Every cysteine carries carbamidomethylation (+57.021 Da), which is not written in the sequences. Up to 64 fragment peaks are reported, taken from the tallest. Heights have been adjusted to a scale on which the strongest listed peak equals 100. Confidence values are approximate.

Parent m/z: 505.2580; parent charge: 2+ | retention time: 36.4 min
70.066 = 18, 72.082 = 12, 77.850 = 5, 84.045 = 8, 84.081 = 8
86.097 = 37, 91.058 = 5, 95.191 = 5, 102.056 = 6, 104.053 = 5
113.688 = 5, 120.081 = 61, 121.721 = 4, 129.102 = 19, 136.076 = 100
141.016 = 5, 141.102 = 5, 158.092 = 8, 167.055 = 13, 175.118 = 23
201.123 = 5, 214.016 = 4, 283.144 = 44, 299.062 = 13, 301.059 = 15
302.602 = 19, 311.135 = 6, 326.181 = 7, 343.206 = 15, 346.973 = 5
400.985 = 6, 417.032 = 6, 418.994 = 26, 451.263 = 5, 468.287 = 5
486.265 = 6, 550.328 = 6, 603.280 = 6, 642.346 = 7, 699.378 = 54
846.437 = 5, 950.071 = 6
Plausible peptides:
* YFGGIEPAR, almost certain, 99%
Modifications: none
Chemical formula: C47H68N12O13
Theoretical neutral mass: 1008.5029 Da
Precursor mass error: -1.4 ppm
Explained intensity: 63%
Cleavages seen: 5 of 8
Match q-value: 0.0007
Protein match: IMP-specific 5'-nucleotidase 1 (ASPBRDRAFT_210144, A0A1L9U987)
Residues: 360-368
Protein's organism: Aspergillus brasiliensis
Measured neutral mass: 1008.501 Da
Stretches of unproven order: G4-E6, P7-A8
Fragment ions: immonium P at 70.066, immonium E-H2O at 84.045, immonium L/I at 86.097, immonium F at 120.081, immonium Y at 136.076, y1-NH3 at 158.092, y1 at 175.118, a2 at 283.144, b2 at 311.135, y3-NH3 at 326.181, y3 at 343.206, y6 at 642.346, y7 at 699.378, y8 at 846.437

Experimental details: This sample is of Aspergillus brasiliensis CBS 101740 origin. Conditions of this sample: strain: CBS 101740; material: conidia; treatment: untreated control; dose: 0 J/cm2. Enzyme: trypsin. The measurements were made on Q Exactive HF.